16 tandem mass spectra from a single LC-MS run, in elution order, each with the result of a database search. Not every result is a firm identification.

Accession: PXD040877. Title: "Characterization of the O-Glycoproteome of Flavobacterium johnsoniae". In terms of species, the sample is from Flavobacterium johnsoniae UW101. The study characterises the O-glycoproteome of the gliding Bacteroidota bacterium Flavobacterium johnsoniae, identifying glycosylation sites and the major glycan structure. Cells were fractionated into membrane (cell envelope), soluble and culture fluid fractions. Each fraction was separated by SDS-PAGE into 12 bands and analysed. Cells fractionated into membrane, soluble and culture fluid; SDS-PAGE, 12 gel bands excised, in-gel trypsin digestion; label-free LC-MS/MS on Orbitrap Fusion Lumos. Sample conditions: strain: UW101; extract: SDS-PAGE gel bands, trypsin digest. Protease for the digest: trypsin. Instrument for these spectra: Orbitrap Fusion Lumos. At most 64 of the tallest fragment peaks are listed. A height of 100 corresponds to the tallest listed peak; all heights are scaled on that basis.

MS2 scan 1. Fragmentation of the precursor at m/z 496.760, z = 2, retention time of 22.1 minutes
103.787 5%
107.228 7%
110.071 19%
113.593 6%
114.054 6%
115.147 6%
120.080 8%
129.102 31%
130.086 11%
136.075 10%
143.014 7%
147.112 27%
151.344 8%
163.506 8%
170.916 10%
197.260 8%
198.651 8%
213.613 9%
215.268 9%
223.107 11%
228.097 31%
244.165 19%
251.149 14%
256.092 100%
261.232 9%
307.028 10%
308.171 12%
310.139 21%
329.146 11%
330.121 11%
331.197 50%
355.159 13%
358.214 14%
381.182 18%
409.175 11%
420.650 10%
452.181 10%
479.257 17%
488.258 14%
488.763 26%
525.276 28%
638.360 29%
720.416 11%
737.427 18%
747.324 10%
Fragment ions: {"immonium H": 110.071, "a1": 114.054, "y1-18": 129.102, "y1-17": 130.086, "y1": 147.112, "a2": 228.097, "b2": 256.092, "internal IGH": 308.171, "y3": 331.197, "b3": 355.159, "y6": 638.360, "y7": 737.427}
ID: [Delta:H(2)C(2)]-DNVIGHPSK (85%)

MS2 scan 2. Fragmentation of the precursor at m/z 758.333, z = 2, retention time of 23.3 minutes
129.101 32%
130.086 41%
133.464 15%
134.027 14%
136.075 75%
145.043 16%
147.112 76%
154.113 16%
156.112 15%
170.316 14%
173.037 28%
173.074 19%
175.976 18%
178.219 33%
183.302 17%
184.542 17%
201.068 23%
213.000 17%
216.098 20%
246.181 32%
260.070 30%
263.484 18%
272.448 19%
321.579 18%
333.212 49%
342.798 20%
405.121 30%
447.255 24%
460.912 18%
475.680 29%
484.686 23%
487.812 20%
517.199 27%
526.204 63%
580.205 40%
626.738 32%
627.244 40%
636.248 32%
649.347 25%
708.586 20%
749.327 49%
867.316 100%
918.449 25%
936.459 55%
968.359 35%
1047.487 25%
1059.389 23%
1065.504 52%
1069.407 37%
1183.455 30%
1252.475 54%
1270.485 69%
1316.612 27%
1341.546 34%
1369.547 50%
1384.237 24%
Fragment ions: {"y1-18": 129.101, "y1-17": 130.086, "immonium Y": 136.075, "y1": 147.112, "b2-18": 201.068, "internal TN": 216.098, "y2": 246.181, "y3": 333.212, "y4": 447.255, "b5": 580.205, "y6": 649.347, "parent-18^2": 749.327, "b8": 867.316, "y9-18": 918.449, "y9": 936.459, "b9": 968.359, "y10-18": 1047.487, "y10": 1065.504, "b10": 1069.407, "b11": 1183.455, "b12-18": 1252.475, "b12": 1270.485, "b13": 1369.547}
ID: M[Oxidation]AS[Dehydrated]YEGTETTNSVK (70%)

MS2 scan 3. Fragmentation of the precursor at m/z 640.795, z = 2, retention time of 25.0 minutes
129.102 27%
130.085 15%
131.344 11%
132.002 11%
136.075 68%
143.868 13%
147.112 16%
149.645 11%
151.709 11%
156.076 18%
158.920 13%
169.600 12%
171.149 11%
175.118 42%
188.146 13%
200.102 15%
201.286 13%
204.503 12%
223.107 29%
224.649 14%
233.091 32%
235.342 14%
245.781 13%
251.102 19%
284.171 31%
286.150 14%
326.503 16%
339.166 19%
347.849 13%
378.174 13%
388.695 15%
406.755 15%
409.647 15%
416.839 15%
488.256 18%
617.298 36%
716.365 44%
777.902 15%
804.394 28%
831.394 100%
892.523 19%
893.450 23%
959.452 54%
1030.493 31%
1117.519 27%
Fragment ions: {"immonium Y": 136.075, "y1": 175.118, "internal AQ": 200.102, "a2": 223.107, "b2-18": 233.091, "b2": 251.102, "y2-17": 286.150, "y4": 488.256, "y5": 617.298, "y6": 716.365, "y7": 831.394, "y8": 959.452, "y9": 1030.493, "y10": 1117.519}
ID: YSAQDVENAQR (99%)

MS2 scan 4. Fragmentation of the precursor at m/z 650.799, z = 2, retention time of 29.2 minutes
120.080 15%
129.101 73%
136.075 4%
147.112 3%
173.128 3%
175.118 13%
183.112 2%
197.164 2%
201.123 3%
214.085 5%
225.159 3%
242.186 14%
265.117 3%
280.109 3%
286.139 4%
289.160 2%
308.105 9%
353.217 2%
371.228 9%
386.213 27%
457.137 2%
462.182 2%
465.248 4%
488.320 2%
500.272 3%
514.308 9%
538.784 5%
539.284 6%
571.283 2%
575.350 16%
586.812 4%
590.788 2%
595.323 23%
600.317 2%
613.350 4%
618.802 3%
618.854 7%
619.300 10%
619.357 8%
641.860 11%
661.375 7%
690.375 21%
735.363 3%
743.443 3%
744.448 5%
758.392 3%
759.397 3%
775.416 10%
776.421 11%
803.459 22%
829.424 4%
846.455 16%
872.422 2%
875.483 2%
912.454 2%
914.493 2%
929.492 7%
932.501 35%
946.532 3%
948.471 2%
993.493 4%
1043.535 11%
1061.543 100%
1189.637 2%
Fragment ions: {"immonium F": 120.080, "y1": 175.118, "a2": 280.109, "y2": 289.160, "b2": 308.105, "y3": 386.213, "b4-64": 462.182, "y4": 514.308, "parent-64^2": 618.802, "y5": 661.375, "y6-17": 758.392, "y6": 775.416, "y7-17": 829.424, "y7": 846.455, "y8-64": 929.492, "y8": 993.493}
ID: C[Carbamidomethyl]FM[Oxidation]ANFKPNR (99%)

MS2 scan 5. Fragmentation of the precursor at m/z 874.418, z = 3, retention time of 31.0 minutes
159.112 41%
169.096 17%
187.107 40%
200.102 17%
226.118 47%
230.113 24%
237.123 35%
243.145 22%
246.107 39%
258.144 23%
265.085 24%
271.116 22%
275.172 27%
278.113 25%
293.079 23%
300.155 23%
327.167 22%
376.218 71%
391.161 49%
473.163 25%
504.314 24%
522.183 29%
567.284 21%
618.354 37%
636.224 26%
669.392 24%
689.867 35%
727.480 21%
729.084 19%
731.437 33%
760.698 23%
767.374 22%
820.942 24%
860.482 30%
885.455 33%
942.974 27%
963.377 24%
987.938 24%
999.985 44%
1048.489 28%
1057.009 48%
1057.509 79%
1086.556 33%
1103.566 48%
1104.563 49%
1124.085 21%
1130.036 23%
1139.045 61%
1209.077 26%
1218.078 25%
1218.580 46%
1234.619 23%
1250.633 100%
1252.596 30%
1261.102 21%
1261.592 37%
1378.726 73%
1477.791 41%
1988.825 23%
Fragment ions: {"a2": 159.112, "b2-18": 169.096, "b2": 187.107, "b3-18": 226.118, "internal TQ": 230.113, "internal NK": 243.145, "internal SGT": 246.107, "y2-17": 258.144, "y2": 275.172, "b4-18": 327.167, "y3": 376.218, "internal FNE": 391.161, "y4": 504.314, "internal NDEY": 522.183, "y5": 618.354, "y11^2": 689.867, "y6": 731.437, "y13^2": 820.942, "y7": 860.482, "y14^2": 885.455, "y15^2": 942.974, "b9-18": 963.377, "y16^2": 999.985, "y17-18^2": 1048.489, "y17^2": 1057.509, "y9-17": 1086.556, "y9": 1103.566, "y9 isotope": 1104.563, "y18-18^2": 1130.036, "y18^2": 1139.045, "y20-18^2": 1209.077, "y20^2": 1218.078, "y20^2 isotope": 1218.580, "y10": 1250.633, "y21-18^2": 1252.596, "y21^2": 1261.592, "y11": 1378.726, "y12": 1477.791}
ID: VSGTYN[Deamidated]NDEYVKFNEELNKTQK (85%); or VSGTYNN[Deamidated]DEYVKFNEELNKTQK (10%)

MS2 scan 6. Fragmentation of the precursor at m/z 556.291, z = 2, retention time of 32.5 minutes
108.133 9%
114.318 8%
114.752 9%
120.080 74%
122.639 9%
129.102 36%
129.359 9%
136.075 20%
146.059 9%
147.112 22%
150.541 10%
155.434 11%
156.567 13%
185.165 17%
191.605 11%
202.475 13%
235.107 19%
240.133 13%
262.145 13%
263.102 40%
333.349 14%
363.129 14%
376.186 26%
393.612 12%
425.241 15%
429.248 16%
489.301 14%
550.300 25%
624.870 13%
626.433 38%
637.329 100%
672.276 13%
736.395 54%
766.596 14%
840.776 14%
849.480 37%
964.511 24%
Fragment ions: {"immonium F": 120.080, "y1-18": 129.102, "y1": 147.112, "a2": 235.107, "b2": 263.102, "internal SGW[Dioxidation]": 363.129, "b3": 376.186, "y7^2": 425.241, "y4": 550.300, "y5": 637.329, "y6": 736.395, "y7": 849.480, "y8": 964.511}
ID: FDLVSGW[Dioxidation]KK (85%)

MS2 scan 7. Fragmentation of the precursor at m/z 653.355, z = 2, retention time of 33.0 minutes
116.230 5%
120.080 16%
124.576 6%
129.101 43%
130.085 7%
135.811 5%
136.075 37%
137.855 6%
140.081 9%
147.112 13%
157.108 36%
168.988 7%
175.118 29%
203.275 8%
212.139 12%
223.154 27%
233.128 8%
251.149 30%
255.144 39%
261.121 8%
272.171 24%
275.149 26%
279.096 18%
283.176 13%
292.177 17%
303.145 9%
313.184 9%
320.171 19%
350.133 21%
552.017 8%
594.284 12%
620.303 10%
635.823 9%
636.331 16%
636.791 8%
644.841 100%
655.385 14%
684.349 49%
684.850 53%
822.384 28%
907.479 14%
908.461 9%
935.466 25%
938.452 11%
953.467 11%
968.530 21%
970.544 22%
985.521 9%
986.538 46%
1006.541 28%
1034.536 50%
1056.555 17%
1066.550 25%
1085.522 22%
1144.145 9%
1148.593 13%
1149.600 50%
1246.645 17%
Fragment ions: {"immonium F": 120.080, "immonium Y": 136.075, "y1-18": 157.108, "y1": 175.118, "y2-17": 255.144, "y2": 272.171, "a2": 292.177, "b2-17": 303.145, "b2": 320.171, "parent-17^2": 644.841, "y6": 655.385, "b7": 822.384, "a8": 907.479, "b8": 935.466, "y9": 986.538, "a9": 1006.541, "b9": 1034.536, "y10": 1149.600}
ID: RYP[Oxidation]AFGNLVPR (70%)

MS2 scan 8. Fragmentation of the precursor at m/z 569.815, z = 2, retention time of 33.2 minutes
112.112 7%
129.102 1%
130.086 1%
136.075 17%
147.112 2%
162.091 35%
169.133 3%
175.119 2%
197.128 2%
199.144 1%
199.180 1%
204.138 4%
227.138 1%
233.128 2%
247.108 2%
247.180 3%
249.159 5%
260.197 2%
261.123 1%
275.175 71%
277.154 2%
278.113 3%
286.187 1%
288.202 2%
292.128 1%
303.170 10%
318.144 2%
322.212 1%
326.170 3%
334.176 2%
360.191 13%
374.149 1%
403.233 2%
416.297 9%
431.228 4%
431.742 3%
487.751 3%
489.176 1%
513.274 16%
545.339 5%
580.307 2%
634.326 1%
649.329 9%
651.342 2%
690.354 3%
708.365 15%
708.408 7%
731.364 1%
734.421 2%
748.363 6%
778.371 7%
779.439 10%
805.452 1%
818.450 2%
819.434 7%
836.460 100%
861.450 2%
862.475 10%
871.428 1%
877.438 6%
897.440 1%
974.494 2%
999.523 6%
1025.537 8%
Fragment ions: -
ID: unassigned

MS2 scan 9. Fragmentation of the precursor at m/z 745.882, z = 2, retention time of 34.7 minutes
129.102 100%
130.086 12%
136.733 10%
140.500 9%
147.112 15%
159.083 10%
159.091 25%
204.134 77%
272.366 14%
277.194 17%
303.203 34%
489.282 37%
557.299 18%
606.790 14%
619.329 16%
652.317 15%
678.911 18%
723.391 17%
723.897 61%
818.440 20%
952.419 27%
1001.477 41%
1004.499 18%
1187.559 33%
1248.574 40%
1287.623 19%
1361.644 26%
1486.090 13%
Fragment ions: {"y1-18": 129.102, "y1-17": 130.086, "y1": 147.112, "immonium W": 159.091, "y2": 204.134, "y3": 303.203, "y4": 489.282, "y7": 818.440, "b9": 1001.477, "y9": 1004.499, "b10": 1187.559, "y11": 1248.574}
ID: KLEDADSLEWVGK via the M+1 peak (99%)

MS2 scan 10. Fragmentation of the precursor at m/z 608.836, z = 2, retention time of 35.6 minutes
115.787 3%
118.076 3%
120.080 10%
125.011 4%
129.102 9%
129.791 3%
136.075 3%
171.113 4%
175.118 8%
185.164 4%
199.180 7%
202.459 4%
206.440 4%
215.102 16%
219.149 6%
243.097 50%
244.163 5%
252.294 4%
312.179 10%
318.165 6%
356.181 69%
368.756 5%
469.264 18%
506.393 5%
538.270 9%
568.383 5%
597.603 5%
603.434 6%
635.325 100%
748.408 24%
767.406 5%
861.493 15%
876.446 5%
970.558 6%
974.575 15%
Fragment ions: {"y1": 175.118, "a2": 215.102, "b2": 243.097, "y2": 312.179, "y5^2": 318.165, "b3": 356.181, "b4": 469.264, "y4": 538.270, "y5": 635.325, "y6": 748.408, "y7": 861.493, "y8": 974.575}
ID: [Delta:H(2)C(2)]-SELLLPPEHR (85%)

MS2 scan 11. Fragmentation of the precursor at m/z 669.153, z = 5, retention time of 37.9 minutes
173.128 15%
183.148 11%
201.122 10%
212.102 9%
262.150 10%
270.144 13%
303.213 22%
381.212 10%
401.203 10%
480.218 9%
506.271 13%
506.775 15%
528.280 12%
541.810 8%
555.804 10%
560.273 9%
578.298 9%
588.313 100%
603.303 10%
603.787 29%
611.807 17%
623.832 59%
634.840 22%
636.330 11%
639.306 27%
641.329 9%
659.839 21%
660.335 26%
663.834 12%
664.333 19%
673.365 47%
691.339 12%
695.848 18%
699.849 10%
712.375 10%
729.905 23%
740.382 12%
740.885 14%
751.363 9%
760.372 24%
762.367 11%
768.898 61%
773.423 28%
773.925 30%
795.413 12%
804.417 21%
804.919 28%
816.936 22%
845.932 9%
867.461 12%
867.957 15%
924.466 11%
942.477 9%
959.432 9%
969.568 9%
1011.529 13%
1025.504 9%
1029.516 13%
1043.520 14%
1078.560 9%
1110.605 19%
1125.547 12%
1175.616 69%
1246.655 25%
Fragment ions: {"internal VT-28": 173.128, "a2": 183.148, "internal VT": 201.122, "internal GPG": 212.102, "y3": 381.212, "internal HNID": 480.218, "b9^2": 506.271, "b9^2 isotope": 506.775, "y4": 528.280, "b10^2": 555.804, "y10^2": 588.313, "y11^2": 623.832, "b12^2": 634.840, "y12^2": 673.365, "y13^2": 729.905, "b15^2": 740.382, "b15^2 isotope": 740.885, "b16^2": 768.898, "y14^2": 773.423, "y14^2 isotope": 773.925, "b17-18^2": 795.413, "b17^2": 804.417, "b17^2 isotope": 804.919, "y15^2": 816.936, "b18-18^2": 845.932, "y16^2": 867.461, "y16^2 isotope": 867.957, "b9": 1011.529, "y9": 1078.560, "b10": 1110.605, "y10": 1175.616, "y11": 1246.655}
ID: LPHNIDLHAVTGPGGGATSSLVAPGHEKVFSFK via the M+1 peak (90%)

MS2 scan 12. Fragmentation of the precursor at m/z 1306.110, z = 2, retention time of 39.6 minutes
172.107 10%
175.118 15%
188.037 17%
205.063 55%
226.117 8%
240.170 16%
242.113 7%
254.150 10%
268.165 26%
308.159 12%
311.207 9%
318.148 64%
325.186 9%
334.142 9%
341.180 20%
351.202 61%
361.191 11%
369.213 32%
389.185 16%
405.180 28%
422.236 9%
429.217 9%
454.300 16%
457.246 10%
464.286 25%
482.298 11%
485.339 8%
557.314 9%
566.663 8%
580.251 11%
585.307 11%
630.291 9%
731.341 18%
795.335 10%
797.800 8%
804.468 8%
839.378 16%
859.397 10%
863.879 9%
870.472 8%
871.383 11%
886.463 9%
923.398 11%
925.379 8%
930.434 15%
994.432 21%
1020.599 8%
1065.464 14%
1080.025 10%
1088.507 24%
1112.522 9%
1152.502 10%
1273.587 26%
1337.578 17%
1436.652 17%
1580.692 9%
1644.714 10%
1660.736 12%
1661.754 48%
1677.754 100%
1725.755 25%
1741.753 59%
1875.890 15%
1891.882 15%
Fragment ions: {"y1": 175.118, "b3": 334.142, "b4": 405.180, "y4-64": 429.217, "y5": 580.251, "y6-64": 630.291, "y7-64": 731.341, "y7": 795.335, "y8-64": 859.397, "b9": 886.463, "y8": 923.398, "y9-64": 930.434, "y9": 994.432, "y10": 1065.464, "y11-64": 1088.507, "y11": 1152.502, "y13-64": 1273.587, "y13": 1337.578, "y17-64": 1661.754, "y17": 1725.755, "y19-64": 1875.890}
ID: GM[Dioxidation]LAPGITLPGSFGQSAAQTNSGNM[Oxidation]R (35%)

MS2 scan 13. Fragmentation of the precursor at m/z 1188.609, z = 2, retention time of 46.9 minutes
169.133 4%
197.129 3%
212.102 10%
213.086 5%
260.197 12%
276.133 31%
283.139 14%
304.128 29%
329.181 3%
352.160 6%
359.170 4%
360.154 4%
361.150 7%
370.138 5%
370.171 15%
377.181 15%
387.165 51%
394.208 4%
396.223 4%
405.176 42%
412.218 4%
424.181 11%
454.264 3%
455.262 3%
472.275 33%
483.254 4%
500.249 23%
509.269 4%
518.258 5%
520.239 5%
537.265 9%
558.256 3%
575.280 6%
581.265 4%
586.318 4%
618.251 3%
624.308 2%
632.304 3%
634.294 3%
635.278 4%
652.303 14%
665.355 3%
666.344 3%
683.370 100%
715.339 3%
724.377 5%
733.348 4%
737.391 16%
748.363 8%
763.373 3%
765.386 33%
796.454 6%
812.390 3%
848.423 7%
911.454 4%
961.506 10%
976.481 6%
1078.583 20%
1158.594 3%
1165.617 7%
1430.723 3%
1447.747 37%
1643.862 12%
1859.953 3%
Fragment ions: {"internal PV-28": 169.133, "internal PV": 197.129, "internal PN": 212.102, "internal PD": 213.086, "y2": 260.197, "a2": 276.133, "internal PGQ": 283.139, "b2": 304.128, "internal TIGG": 329.181, "internal PGQS": 370.171, "a3": 377.181, "b3-18": 387.165, "internal PNAI": 396.223, "b3": 405.176, "internal PNPD": 424.181, "y4-18": 454.264, "y4": 472.275, "b4-18": 500.249, "b4": 518.258, "internal PNPDL": 537.265, "b5-17": 558.256, "b5": 575.280, "internal PGQSPN": 581.265, "y5": 586.318, "b6": 632.304, "y6-18": 665.355, "y6-17": 666.344, "y6": 683.370, "b7-18": 715.339, "y14^2": 724.377, "b7": 733.348, "y7": 796.454, "b8-18": 812.390, "b9-18": 911.454, "y10": 1078.583, "y11": 1165.617, "y14-17": 1430.723, "y14": 1447.747, "y16": 1643.862}
ID: [Delta:H(2)C(2)]-NYTIGGTPVPGQSPNAIPNPDLK (90%)

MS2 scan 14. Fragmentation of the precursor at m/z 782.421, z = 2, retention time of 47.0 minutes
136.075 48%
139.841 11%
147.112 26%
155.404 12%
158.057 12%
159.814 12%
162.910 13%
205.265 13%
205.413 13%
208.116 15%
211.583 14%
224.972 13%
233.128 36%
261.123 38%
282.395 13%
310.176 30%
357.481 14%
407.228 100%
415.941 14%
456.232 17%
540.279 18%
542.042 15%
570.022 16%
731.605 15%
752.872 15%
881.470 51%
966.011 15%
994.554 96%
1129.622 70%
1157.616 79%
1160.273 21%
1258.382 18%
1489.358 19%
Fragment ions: -
ID: unassigned

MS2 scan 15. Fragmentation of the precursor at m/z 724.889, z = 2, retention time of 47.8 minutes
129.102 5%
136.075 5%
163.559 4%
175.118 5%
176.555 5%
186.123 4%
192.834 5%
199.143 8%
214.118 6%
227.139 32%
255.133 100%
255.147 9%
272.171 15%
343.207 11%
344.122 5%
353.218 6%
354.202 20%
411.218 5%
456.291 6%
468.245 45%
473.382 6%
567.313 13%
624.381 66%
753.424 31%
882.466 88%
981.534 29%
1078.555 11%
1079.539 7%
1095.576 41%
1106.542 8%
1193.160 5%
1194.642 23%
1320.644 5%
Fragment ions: {"y1": 175.118, "internal VN-28": 186.123, "internal VN": 214.118, "a2": 227.139, "b2": 255.133, "y2-17": 255.147, "y2": 272.171, "y3": 343.207, "internal PALA": 353.218, "b3": 354.202, "y4": 456.291, "b4": 468.245, "b5": 567.313, "y6": 624.381, "y7": 753.424, "y8": 882.466, "y9": 981.534, "y10-17": 1078.555, "y10": 1095.576, "y11": 1194.642}
ID: [Delta:H(2)C(2)]-IDVNVEEPALAPR (90%)

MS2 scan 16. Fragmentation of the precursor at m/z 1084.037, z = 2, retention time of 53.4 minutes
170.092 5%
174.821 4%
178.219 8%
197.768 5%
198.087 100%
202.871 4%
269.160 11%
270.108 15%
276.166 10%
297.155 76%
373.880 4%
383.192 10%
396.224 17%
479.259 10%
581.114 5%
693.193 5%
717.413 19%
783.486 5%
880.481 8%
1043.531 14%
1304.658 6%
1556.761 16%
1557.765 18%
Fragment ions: {"a2": 170.092, "b2": 198.087, "a3": 269.160, "internal PGD": 270.108, "b3": 297.155, "internal PGDL": 383.192, "b4": 396.224, "b5-18": 479.259, "y7": 717.413, "y8": 880.481, "y9": 1043.531, "y14": 1556.761, "y14 isotope": 1557.765}
ID: [Delta:H(2)C(2)]-GNVVTNPGDLMYYGIDATIK (40%)